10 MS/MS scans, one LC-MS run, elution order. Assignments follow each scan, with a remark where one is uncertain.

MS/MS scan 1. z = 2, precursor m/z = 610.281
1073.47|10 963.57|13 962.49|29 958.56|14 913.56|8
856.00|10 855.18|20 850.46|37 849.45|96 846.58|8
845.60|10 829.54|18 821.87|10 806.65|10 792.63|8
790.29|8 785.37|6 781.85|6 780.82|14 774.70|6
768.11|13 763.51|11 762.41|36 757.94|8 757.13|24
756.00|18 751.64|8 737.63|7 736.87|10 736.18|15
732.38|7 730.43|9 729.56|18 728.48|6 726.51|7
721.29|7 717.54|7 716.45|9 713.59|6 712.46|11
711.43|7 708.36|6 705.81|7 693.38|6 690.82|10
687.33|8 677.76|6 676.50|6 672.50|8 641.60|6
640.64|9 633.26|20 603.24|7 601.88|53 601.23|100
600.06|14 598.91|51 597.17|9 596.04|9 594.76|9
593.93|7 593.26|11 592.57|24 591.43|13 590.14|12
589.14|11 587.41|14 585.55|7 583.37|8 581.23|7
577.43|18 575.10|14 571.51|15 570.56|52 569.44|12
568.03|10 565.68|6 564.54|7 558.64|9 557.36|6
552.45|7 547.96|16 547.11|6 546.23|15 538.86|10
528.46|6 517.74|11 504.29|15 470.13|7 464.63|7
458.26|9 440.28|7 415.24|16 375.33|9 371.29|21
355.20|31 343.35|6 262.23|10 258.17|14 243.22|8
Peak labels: 601.23 -> prec-H2O^2, 849.45 -> y7, 850.46 -> y7 isotope, 762.41 -> y6, 962.49 -> y8, 371.29 -> b4, 633.26 -> y5, 504.29 -> y4, 587.41 -> b6, 258.17 -> b3, 958.56 -> b9, 963.57 -> y8 isotope, 763.51 -> y6 isotope, 1073.47 -> b10, 262.23 -> y2, 458.26 -> b5, 375.33 -> y3, 716.45 -> b7, 440.28 -> b5-H2O, 343.35 -> a4
First choice: AGELSEEEIDK
Confidence: 90%

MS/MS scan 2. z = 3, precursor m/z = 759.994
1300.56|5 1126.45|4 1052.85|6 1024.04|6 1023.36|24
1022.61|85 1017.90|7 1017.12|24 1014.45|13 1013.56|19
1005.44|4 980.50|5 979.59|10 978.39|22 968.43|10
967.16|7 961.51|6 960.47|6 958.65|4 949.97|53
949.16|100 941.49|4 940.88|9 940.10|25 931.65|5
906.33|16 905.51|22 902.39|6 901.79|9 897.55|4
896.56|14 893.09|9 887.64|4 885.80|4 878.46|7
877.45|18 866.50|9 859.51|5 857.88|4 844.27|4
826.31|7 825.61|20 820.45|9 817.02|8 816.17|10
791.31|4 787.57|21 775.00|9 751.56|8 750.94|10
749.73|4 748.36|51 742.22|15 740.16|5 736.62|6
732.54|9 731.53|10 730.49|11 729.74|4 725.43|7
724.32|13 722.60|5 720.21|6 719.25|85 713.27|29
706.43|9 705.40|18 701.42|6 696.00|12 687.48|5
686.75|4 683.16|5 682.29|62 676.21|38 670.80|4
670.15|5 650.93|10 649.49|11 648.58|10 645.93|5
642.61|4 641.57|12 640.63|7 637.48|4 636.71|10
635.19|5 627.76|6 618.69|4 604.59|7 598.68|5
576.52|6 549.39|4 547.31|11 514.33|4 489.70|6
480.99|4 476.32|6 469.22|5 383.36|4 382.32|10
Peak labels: 949.16 -> y18^2, 1022.61 -> y19^2, 682.29 -> y19^3, 940.10 -> y18-H2O^2, 1017.12 -> b19^2, 905.51 -> y17^2, 978.39 -> y10, 787.57 -> b14^2, 825.61 -> y16^2, 1013.56 -> y19-H2O^2, 877.45 -> y9, 705.40 -> y7, 896.56 -> y17-H2O^2, 696.00 -> y13^2, 547.31 -> y5, 979.59 -> y10 isotope, 816.17 -> b15^2, 650.93 -> b11^2, 648.58 -> y6, 382.32 -> b3, 866.50 -> b16^2, 893.09 -> b17-H2O^2, 820.45 -> y8, 706.43 -> y7 isotope, 775.00 -> y15^2, 901.79 -> b17^2, 878.46 -> y9 isotope, 701.42 -> b12^2, 476.32 -> y4, 469.22 -> b4, 1300.56 -> b11, 1126.45 -> b10
First choice: AYFSC[+57.0215]TSAHTC[+71.0371]TGDGTAMVAR
Confidence: 90%

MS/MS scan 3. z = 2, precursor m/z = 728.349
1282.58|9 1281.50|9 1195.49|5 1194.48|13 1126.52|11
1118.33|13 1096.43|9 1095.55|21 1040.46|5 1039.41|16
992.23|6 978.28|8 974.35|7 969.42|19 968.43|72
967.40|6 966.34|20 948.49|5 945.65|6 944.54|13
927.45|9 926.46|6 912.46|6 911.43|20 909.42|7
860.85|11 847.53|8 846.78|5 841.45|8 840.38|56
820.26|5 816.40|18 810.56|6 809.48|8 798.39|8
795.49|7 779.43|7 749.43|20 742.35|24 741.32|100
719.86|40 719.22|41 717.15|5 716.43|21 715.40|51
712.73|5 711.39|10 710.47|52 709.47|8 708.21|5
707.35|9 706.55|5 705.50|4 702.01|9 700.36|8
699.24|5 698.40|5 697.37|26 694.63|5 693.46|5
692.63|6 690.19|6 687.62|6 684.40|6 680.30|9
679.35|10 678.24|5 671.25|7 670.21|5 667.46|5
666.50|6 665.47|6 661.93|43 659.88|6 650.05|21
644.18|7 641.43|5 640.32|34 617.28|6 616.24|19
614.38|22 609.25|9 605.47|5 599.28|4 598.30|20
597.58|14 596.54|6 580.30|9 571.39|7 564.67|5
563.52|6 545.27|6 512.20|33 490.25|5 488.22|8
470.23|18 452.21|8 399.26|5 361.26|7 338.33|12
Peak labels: 741.32 -> y5, 968.43 -> y8, 840.38 -> y6, 715.40 -> b8, 661.93 -> y12-H2O^2, 719.22 -> prec-H2O^2, 640.32 -> y4, 512.20 -> y3, 697.37 -> b8-H2O, 742.35 -> y5 isotope, 614.38 -> y11^2, 716.43 -> b8 isotope, 598.30 -> b7-H2O, 911.43 -> y7, 969.42 -> y8 isotope, 616.24 -> b7, 470.23 -> b5-H2O, 816.40 -> b9, 1039.41 -> y9, 944.54 -> b10, 1126.52 -> y10, 1281.50 -> b12, 927.45 -> b10-NH3, 798.39 -> b9-H2O, 841.45 -> y6 isotope, 488.22 -> b5, 945.65 -> b10 isotope, 545.27 -> b6, 617.28 -> b7 isotope, 912.46 -> y7 isotope, 926.46 -> b10-H2O, 641.43 -> y4 isotope, 698.40 -> b8-H2O isotope, 1040.46 -> y9 isotope, 399.26 -> b4-H2O, 599.28 -> b7-H2O isotope
First choice: DLTSAGAVTQC[+71.0371]YR
Confidence: 90%

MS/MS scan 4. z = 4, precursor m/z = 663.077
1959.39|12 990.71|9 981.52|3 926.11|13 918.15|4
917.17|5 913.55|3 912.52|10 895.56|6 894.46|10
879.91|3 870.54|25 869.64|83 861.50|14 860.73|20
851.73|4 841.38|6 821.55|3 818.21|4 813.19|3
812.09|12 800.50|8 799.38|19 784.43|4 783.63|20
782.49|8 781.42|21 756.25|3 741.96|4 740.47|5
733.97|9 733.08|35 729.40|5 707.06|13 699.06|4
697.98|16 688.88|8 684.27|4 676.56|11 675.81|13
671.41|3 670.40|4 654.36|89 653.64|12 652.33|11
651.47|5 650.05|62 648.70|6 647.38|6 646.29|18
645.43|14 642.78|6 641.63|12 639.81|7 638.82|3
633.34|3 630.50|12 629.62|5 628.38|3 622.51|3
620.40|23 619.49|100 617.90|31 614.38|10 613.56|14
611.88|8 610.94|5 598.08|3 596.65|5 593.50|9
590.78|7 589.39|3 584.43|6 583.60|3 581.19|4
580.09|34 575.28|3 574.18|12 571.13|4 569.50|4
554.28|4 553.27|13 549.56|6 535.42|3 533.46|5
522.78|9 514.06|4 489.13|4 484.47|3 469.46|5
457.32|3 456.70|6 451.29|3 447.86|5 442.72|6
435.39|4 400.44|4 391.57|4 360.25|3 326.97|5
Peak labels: 619.49 -> y11^2, 869.64 -> y16^2, 650.05 -> b12^2, 733.08 -> y13^2, 580.09 -> y16^3, 617.90 -> y17^3, 781.42 -> b7-H2O, 799.38 -> b7, 697.98 -> b13-H2O^2 or b19^3, 926.11 -> y17^2, 707.06 -> b13^2, 553.27 -> b5-H2O, 675.81 -> y12^2, 812.09 -> y15^2, 652.33 -> b6-H2O, 894.46 -> b8-H2O, 912.52 -> b8, 990.71 -> y18^2, 522.78 -> y14^3, 593.50 -> b11^2, 782.49 -> b7-H2O isotope, 800.50 -> b7 isotope, 590.78 -> y10^2, 456.70 -> b8^2, 895.56 -> b8-H2O isotope, 469.46 -> y8^2, 670.40 -> b6, 571.13 -> b5, 400.44 -> b7^2, 913.55 -> b8 isotope
First choice: EGDRIVEIN[+0.9840]GTNIGNENHQQVVGR
Confidence: 90%
Other contenders: EGDRIVEINGTN[+0.9840]IGNENHQQVVGR, probability 5%
Localization is not certain.

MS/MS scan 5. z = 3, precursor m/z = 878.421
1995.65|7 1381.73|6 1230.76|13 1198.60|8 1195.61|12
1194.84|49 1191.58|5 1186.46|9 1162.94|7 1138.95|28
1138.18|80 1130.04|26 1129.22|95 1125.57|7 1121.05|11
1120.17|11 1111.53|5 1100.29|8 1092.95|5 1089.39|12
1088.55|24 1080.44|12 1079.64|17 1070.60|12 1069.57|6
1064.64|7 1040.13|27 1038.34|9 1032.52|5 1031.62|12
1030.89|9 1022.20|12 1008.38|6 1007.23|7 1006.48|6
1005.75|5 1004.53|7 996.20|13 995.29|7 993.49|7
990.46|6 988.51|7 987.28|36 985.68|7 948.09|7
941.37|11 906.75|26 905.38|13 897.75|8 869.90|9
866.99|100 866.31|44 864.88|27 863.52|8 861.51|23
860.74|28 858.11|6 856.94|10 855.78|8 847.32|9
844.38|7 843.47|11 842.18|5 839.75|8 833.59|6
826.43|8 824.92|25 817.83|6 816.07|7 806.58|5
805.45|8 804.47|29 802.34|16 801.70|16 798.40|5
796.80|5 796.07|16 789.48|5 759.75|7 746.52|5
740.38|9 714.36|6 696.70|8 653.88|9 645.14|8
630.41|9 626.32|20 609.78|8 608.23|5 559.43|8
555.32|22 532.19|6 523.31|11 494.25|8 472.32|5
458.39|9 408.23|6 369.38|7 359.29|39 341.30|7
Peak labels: 1129.22 -> b22-H2O^2, 1138.18 -> b22^2, 1194.84 -> b23^2, 359.29 -> y3, 804.47 -> y7, 864.88 -> b17^2, 1040.13 -> y20^2, 1088.55 -> b21^2, 555.32 -> b5, 626.32 -> b6, 1079.64 -> b21-H2O^2, 905.38 -> y8, 740.38 -> b7, 1038.34 -> b20^2, 458.39 -> y4, 653.88 -> y13^2, 630.41 -> y6, 559.43 -> y5, 805.45 -> y7 isotope, 839.75 -> y16^2, 1198.60 -> b11, 826.43 -> a8, 1004.53 -> y19^2, 993.49 -> b19-H2O^2, 1006.48 -> y9, 1069.57 -> b10, 532.19 -> y10^2
First choice: LVQDVANNTNEEAGDGTTC[+71.0371]ATVLAR
Confidence: 90%

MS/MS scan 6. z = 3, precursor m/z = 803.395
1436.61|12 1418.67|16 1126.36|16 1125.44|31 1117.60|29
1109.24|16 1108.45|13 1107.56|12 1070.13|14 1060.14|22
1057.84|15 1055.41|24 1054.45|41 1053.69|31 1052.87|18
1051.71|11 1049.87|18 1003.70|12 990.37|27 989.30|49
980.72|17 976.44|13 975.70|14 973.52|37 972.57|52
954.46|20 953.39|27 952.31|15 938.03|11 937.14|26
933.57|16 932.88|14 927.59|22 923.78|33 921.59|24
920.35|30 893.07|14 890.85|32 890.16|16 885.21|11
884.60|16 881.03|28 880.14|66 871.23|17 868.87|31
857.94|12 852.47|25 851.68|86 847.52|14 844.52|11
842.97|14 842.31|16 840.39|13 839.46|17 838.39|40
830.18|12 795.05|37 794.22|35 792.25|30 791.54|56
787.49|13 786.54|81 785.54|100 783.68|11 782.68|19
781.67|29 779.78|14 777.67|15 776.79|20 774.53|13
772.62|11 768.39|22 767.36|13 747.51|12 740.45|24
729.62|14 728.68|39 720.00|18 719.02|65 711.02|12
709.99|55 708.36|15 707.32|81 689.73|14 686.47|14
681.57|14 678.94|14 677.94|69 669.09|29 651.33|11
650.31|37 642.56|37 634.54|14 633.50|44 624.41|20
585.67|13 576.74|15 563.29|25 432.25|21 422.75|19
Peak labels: 851.68 -> b16^2, 707.32 -> y6, 677.94 -> b13^2, 880.14 -> b17^2, 719.02 -> y13^2, 972.57 -> b9, 989.30 -> b19^2, 633.50 -> b12-H2O^2, 1054.45 -> y9, 838.39 -> y7, 728.68 -> b14^2, 642.56 -> b12^2, 650.31 -> y5, 973.52 -> b9 isotope, 923.78 -> b18^2, 1125.44 -> y10, 1117.60 -> b21^2 or y21-H2O^2, 953.39 -> y8, 563.29 -> y4, 1055.41 -> y9 isotope, 432.25 -> y3, 624.41 -> b6, 954.46 -> y8 isotope, 422.75 -> b8^2, 839.46 -> y7 isotope, 1126.36 -> y10 isotope, 708.36 -> y6 isotope, 893.07 -> y16^2, 1070.13 -> y20^2, 1108.45 -> y10-NH3 or b21-H2O^2, 1436.61 -> y13, 651.33 -> y5 isotope, 844.52 -> b8
First choice: RIPSAVGYQPTLATDMGSMQER
Confidence: 99%

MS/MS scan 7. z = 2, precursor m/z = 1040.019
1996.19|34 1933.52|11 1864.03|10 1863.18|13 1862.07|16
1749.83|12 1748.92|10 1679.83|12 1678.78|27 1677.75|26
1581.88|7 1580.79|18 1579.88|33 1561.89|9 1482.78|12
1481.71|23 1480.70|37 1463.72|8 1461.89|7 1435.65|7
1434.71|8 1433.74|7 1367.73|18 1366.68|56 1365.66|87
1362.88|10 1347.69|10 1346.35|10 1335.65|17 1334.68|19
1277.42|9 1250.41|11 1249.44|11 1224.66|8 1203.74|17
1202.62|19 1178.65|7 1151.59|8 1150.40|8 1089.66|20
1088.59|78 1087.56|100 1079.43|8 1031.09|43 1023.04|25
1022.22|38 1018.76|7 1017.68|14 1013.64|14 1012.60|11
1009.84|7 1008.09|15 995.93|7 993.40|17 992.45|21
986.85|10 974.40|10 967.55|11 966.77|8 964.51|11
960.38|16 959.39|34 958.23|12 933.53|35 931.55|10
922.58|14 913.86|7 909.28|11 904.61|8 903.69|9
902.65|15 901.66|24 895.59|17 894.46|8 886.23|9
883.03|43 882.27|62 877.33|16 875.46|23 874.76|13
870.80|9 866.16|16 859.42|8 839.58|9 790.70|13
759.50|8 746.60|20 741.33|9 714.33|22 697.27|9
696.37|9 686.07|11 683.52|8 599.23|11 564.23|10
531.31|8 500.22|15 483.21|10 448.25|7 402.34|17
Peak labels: 1087.56 -> y10, 1365.66 -> y12, 1088.59 -> y10 isotope, 1366.68 -> y12 isotope, 1031.09 -> prec-H2O^2, 1480.70 -> y13, 1579.88 -> y14, 1677.75 -> b15, 901.66 -> y8, 1481.71 -> y13 isotope, 714.33 -> b7, 992.45 -> b9, 1202.62 -> y11, 1334.68 -> b12, 1580.79 -> y14 isotope, 1335.65 -> b12 isotope, 1203.74 -> y11 isotope, 402.34 -> y4, 877.33 -> b8, 500.22 -> b5, 902.65 -> y8 isotope, 1749.83 -> b16 isotope, 599.23 -> b6, 1012.60 -> y9-H2O, 483.21 -> b5-NH3, 931.55 -> b17^2, 974.40 -> b9-H2O, 1347.69 -> y12-H2O, 1748.92 -> b16, 697.27 -> b7-NH3, 696.37 -> b7-H2O, 1463.72 -> y13-NH3, 531.31 -> y5, 859.42 -> b8-H2O, 683.52 -> y12^2, 1435.65 -> b13, 1178.65 -> b11
First choice: GSQQVVDYN[+0.9840]GERTLEALAK
Confidence: 99%

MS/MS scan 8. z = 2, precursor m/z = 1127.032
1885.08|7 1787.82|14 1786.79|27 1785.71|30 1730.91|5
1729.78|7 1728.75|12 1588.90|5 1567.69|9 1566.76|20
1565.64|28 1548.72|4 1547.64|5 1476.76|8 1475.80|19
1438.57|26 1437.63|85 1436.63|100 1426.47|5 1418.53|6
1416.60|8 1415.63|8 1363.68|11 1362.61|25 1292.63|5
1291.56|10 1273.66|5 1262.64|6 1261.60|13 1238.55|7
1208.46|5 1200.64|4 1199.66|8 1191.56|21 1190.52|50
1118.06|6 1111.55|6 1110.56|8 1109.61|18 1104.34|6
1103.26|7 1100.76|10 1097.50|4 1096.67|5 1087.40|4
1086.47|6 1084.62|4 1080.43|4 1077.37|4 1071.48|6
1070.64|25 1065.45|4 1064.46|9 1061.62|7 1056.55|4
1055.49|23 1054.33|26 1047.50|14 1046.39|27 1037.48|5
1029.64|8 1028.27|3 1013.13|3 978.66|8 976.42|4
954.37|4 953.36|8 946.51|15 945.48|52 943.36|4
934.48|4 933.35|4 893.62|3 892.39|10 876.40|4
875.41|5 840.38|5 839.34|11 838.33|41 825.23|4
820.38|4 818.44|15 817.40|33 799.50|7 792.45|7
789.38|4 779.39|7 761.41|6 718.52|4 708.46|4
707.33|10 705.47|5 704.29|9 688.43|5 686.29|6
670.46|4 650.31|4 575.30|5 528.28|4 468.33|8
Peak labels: 1436.63 -> y13, 1437.63 -> y13 isotope, 838.33 -> y7, 817.40 -> b8, 1785.71 -> y16, 1565.64 -> y14, 1786.79 -> y16 isotope, 1054.33 -> y9, 1070.64 -> y20^2, 1566.76 -> y14 isotope, 818.44 -> b8 isotope, 1728.75 -> y15, 839.34 -> y7 isotope, 707.33 -> y6, 1199.66 -> b12, 1415.63 -> b14, 468.33 -> b5, 953.36 -> y8, 1416.60 -> b14 isotope, 1729.78 -> y15 isotope, 799.50 -> b8-H2O, 1238.55 -> y11, 1118.06 -> prec-H2O^2, 1418.53 -> y13-H2O, 688.43 -> b7, 1547.64 -> y14-H2O, 789.38 -> a8, 1200.64 -> b12 isotope, 954.37 -> y8 isotope, 650.31 -> y5, 708.46 -> y6 isotope, 820.38 -> y7-H2O
First choice: IPSAVGYQ[+0.9840]PTLATDMGSMQER
Confidence: 99%

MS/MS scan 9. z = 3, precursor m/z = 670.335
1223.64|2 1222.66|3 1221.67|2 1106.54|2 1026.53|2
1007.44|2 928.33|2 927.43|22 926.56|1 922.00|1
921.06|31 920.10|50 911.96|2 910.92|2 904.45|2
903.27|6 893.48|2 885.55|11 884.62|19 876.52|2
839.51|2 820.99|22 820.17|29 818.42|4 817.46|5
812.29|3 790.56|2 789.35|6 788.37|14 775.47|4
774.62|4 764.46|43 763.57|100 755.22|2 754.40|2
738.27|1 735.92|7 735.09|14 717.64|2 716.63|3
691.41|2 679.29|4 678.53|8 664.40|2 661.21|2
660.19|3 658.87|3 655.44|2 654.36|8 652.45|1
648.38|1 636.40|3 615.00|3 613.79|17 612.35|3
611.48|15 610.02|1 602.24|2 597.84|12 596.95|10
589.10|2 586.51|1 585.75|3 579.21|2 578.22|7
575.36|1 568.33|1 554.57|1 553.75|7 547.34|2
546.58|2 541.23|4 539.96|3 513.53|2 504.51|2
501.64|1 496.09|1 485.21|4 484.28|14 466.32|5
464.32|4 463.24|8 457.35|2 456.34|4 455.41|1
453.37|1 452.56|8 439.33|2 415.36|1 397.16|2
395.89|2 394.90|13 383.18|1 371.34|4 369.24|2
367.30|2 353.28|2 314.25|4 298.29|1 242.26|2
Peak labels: nothing assigned
First choice: unknown

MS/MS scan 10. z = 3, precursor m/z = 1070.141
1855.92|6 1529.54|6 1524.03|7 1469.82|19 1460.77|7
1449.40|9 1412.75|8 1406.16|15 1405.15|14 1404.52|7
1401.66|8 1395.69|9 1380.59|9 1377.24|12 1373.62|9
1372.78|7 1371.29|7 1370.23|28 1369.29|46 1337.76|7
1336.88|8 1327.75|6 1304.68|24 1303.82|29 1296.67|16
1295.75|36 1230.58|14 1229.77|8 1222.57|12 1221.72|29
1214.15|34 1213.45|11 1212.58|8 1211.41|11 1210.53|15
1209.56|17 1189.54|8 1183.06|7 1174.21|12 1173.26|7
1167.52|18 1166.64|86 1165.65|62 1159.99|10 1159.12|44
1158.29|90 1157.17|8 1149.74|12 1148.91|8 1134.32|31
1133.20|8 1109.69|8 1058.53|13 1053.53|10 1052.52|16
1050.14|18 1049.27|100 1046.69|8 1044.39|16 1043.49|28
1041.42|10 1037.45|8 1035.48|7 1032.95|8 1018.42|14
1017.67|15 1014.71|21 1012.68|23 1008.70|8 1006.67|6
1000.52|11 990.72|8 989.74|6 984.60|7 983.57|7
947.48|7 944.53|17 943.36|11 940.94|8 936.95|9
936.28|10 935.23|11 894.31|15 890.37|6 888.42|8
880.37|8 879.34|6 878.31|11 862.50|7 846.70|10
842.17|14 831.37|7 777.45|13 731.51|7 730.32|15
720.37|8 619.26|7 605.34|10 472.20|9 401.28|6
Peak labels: 1158.29 -> y21^2, 1369.29 -> y24^2, 1295.75 -> y23^2, 1209.56 -> y10, 894.31 -> b7, 1210.53 -> y10 isotope, 842.17 -> y15^2 or y7, 777.45 -> y14^2, 943.36 -> y8, 1000.52 -> b18^2, 605.34 -> y10^2 or y16^3, 472.20 -> b4, 936.95 -> y25^3, 1395.69 -> b12, 1109.69 -> y20^2, 983.57 -> y18-H2O^2, 619.26 -> b5, 1404.52 -> y25^2, 401.28 -> b3
First choice: C[+71.0371]PEAM[+15.9949]FQPSFLGMESSGIHETSYNSIMK
Confidence: 35%

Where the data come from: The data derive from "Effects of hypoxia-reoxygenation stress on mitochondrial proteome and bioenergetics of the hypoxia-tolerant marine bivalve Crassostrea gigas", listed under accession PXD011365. The sample analysed here came from Magallana gigas. The sample: material: gill mitochondria; extract: phosphoprotein-enriched mitochondrial proteins. Digestion enzyme: trypsin. The method of fragmentation was CID. Fragment m/z values are accurate only to about 0.5.